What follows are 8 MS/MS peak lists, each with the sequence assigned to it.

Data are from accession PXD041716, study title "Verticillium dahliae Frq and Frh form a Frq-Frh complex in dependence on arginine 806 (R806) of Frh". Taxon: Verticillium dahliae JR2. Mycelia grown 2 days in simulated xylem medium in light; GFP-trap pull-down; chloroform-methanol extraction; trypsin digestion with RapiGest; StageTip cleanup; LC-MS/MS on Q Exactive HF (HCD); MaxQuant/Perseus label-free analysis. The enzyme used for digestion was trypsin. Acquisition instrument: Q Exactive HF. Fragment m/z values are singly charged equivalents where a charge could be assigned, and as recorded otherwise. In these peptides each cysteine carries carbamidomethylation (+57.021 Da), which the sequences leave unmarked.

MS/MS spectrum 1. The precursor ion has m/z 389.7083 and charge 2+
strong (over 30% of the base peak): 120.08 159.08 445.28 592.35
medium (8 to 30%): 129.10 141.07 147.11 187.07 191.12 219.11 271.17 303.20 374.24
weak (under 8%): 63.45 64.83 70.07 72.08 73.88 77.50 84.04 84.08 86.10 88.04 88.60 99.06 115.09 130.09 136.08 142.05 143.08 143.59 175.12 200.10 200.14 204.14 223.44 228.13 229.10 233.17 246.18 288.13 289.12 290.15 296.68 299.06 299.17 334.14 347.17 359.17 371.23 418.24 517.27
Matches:
1. DAFAAGVK: 0.99
Modifications: none | Elemental formula: C35H55N9O11 | Backbone bonds with an ion: 6 of 7 | Organism: Verticillium dahliae | Observed mass: 777.402 Da | Order not shown by the fragments: D1-A2
Ions assigned: 72.08 [imm. V]; 84.08 [imm. K-NH3]; 88.04 [a1]; 115.09 [int AA-CO]; 120.08 [imm. F]; 129.10 [y1-H2O]; 130.09 [y1-NH3]; 143.08 [int AA]; 147.11 [y1]; 159.08 [a2]; 187.07 [b2]; 191.12 [int AF-CO]; 200.10 [int AAG]; 219.11 [int AF]; 228.13 [int AGV]; 246.18 [y2]; 290.15 [int AFA]; 296.68 [y6²⁺]; 299.17 [int AAGV]; 303.20 [y3]; 334.14 [b3]; 347.17 [int FAAG]; 374.24 [y4]; 445.28 [y5]; 592.35 [y6]

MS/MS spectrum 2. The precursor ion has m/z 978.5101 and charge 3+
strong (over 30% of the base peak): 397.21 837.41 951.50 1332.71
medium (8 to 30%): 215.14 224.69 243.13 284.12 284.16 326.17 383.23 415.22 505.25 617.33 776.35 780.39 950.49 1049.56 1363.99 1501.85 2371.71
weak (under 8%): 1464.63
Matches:
1. EITAYDTPGELLVQAPSVVLGYLNNEK: 0.90
Modifications: none | Elemental formula: C132H209N31O44 | Backbone bonds with an ion: 8 of 26 | Organism: Verticillium dahliae | Observed mass: 2932.508 Da | Order not shown by the fragments: E1-I2, T3-A4, Y5-A15, P16-V18, L23-K27
Ions assigned: 215.14 [a2]; 243.13 [b2]; 284.12 [int PGE]; 326.17 [b3-H2O]; 383.23 [int PSVV]; 397.21 [b4-H2O]; 415.22 [b4]; 617.33 [y5]; 776.35 [b7-H2O]; 780.39 [y6]; 837.41 [y7]; 950.49 [y8]; 951.50 [y8+i]; 1049.56 [y9]; 1332.71 [y12]

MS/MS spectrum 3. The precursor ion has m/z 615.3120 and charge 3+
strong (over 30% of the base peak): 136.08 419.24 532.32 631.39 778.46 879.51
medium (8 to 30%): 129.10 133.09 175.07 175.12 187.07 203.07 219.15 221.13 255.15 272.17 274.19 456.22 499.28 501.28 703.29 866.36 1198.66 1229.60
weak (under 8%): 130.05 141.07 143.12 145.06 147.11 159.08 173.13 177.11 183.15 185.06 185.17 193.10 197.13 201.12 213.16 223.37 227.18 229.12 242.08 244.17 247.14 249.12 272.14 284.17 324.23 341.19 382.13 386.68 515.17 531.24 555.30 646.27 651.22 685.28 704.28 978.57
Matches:
1. DSGSGEIGYVTFVLFPR: 0.99
Modifications: none | Elemental formula: C85H126N20O26 | Backbone bonds with an ion: 11 of 16 | Observed mass: 1842.914 Da | Order not shown by the fragments: D1-S2, G3-I7
Ions assigned: 136.08 [imm. Y]; 145.06 [int SG]; 159.08 [int GE-CO]; 173.13 [int VT-CO]; 175.07 [a2]; 175.12 [y1]; 185.06 [b2-H2O]; 185.17 [int VL-CO]; 187.07 [int GE]; 201.12 [int VT]; 203.07 [b2]; 213.16 [int VL]; 219.15 [int FV-CO]; 221.13 [int TF-CO]; 242.08 [b3-H2O]; 247.14 [int FV]; 249.12 [int TF]; 255.15 [y2-NH3]; 272.17 [y2]; 419.24 [y3]; 515.17 [b6-H2O]; 532.32 [y4]; 631.39 [y5]; 646.27 [b7]; 685.28 [b8-H2O]; 703.29 [b8]; 778.46 [y6]; 866.36 [b9]; 879.51 [y7]; 978.57 [y8]; 1198.66 [y10]

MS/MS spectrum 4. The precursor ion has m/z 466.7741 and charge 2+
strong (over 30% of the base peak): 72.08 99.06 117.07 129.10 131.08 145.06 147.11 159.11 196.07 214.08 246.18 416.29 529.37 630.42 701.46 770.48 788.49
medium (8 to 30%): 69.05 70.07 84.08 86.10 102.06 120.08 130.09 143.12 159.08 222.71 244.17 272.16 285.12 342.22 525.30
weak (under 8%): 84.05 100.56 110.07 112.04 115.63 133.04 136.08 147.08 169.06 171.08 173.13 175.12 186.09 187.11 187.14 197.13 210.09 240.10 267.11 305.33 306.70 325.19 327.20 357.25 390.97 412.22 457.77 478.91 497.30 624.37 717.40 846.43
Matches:
1. GSSATLGLVK: 0.99
Modifications: none | Elemental formula: C40H73N11O14 | Backbone bonds with an ion: 7 of 9 | Organism: Verticillium dahliae | Observed mass: 931.534 Da | Order not shown by the fragments: G1-S2, G7-L8
Ions assigned: 72.08 [imm. V]; 84.08 [imm. K-NH3]; 86.10 [imm. L/I]; 117.07 [a2]; 129.10 [y1-H2O]; 130.09 [y1-NH3]; 131.08 [int SA-CO]; 145.06 [b2]; 147.11 [y1]; 159.08 [int SA]; 214.08 [b3-H2O]; 246.18 [y2]; 272.16 [int TLG]; 285.12 [b4-H2O]; 306.70 [y6-H2O²⁺]; 342.22 [y7-H2O²⁺]; 416.29 [y4]; 457.77 [precursor-H2O²⁺]; 529.37 [y5]; 630.42 [y6]; 701.46 [y7]; 770.48 [y8-H2O]; 788.49 [y8]

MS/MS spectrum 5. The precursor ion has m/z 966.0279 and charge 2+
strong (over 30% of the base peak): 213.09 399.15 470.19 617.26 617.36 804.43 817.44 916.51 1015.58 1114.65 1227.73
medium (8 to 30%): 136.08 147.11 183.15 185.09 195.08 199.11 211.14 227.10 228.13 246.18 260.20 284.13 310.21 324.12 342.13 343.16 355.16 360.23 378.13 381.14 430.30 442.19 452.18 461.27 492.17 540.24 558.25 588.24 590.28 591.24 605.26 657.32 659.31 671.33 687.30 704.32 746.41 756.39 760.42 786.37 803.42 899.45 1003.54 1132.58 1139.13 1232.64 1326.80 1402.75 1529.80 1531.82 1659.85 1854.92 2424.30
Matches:
1. LNDFDVLVVVGGGTDAVIK: 0.99
Modifications: none | Elemental formula: C87H143N21O28 | Backbone bonds with an ion: 12 of 18 | Observed mass: 1930.041 Da | Order not shown by the fragments: L1-N2, F4-D5, G12-D15, A16-V17
Ions assigned: 147.11 [y1]; 228.13 [b2]; 260.20 [y2]; 343.16 [b3]; 378.13 [int DFD]; 430.30 [y4]; 492.17 [int NDFD]; 605.26 [b5]; 687.30 [b6-NH3]; 704.32 [b6]; 760.42 [y8]; 817.44 [y9]; 899.45 [b8-NH3]; 916.51 [y10]; 1015.58 [y11]; 1114.65 [y12]; 1227.73 [y13]; 1326.80 [y14]

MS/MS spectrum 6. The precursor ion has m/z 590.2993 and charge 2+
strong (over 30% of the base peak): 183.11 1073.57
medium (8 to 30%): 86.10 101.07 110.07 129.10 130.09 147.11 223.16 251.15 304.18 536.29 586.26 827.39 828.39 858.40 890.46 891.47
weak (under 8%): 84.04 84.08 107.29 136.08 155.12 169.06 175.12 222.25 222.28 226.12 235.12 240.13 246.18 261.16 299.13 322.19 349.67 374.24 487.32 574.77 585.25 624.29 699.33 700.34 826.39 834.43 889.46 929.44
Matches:
1. HLAPHFSENK: 0.98
Modifications: none | Elemental formula: C53H78N16O15 | Backbone bonds with an ion: 5 of 9 | Organism: Verticillium dahliae | Observed mass: 1178.584 Da | Order not shown by the fragments: H1-L2, P4-H5, F6-E8
Ions assigned: 84.04 [imm. E-H2O]; 84.08 [imm. K-NH3]; 86.10 [imm. L/I]; 110.07 [imm. H]; 129.10 [y1-H2O]; 130.09 [y1-NH3]; 147.11 [y1]; 223.16 [a2]; 251.15 [b2]; 261.16 [y2]; 304.18 [b3-H2O]; 322.19 [b3]; 624.29 [y5]; 858.40 [y7]; 929.44 [y8]

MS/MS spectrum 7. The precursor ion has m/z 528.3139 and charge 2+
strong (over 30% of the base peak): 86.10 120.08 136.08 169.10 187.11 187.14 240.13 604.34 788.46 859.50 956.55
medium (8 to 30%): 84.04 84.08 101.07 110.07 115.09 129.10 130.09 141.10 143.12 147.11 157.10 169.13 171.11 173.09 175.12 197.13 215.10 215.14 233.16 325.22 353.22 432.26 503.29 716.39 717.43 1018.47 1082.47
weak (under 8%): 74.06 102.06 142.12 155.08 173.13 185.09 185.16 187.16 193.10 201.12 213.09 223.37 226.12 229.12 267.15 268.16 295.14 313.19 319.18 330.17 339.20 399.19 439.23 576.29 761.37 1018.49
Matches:
1. VPAALTALGSR: 0.99
Modifications: none | Elemental formula: C46H82N14O14 | Backbone bonds with an ion: 9 of 10 | Organism: Verticillium dahliae | Observed mass: 1054.613 Da | Order not shown by the fragments: G9-S10
Ions assigned: 74.06 [imm. T]; 86.10 [imm. L/I]; 169.13 [a2]; 175.12 [y1]; 197.13 [b2]; 240.13 [int PAA]; 268.16 [b3]; 319.18 [y3]; 339.20 [b4]; 353.22 [int PAAL]; 432.26 [y4]; 503.29 [y5]; 604.34 [y6]; 717.43 [y7]; 788.46 [y8]; 859.50 [y9]; 956.55 [y10]

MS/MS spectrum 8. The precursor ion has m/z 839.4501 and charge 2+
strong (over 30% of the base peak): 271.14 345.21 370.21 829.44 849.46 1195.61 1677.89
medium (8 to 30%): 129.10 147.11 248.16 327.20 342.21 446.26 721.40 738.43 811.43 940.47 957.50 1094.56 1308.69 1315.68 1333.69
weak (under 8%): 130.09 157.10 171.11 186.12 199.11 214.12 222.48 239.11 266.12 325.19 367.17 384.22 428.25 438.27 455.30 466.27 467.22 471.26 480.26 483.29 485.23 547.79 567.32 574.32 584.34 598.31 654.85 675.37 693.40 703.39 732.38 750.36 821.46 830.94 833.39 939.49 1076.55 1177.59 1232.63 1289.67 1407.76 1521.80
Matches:
1. GVNVITHQPGTGATPTK: 0.99
Modifications: none | Elemental formula: C72H120N22O24 | Backbone bonds with an ion: 13 of 16 | Observed mass: 1676.886 Da | Order not shown by the fragments: G1-V2, G10-T11, G12-A13
Ions assigned: 129.10 [a2]; 130.09 [y1-NH3]; 147.11 [y1]; 157.10 [b2]; 171.11 [int TP-CO]; 186.12 [int VN-CO]; 199.11 [int TP]; 214.12 [int VN]; 239.11 [int TH]; 248.16 [y2]; 266.12 [int HQ]; 271.14 [b3]; 327.20 [y3-H2O]; 342.21 [a4]; 345.21 [y3]; 367.17 [int THQ]; 370.21 [b4]; 428.25 [y4-H2O]; 446.26 [y4]; 455.30 [a5]; 466.27 [b5-NH3]; 480.26 [int ITHQ]; 483.29 [b5]; 485.23 [int PGTGAT]; 547.79 [y11²⁺]; 567.32 [b6-NH3]; 574.32 [y6]; 584.34 [b6]; 598.31 [y12²⁺]; 654.85 [y13²⁺]; 703.39 [b7-H2O]; 721.40 [b7]; 732.38 [y8]; 811.43 [y9-H2O]; 829.44 [y9]; 830.94 [precursor-NH3²⁺]; 849.46 [b8]; 939.49 [y10-H2O]; 940.47 [y10-NH3]; 957.50 [y10]; 1076.55 [y11-H2O]; 1094.56 [y11]; 1177.59 [y12-H2O]; 1195.61 [y12]; 1232.63 [b13]; 1308.69 [y13]; 1315.68 [b14-H2O]; 1333.69 [b14]; 1407.76 [y14]; 1521.80 [y15]; 1677.89 [precursor]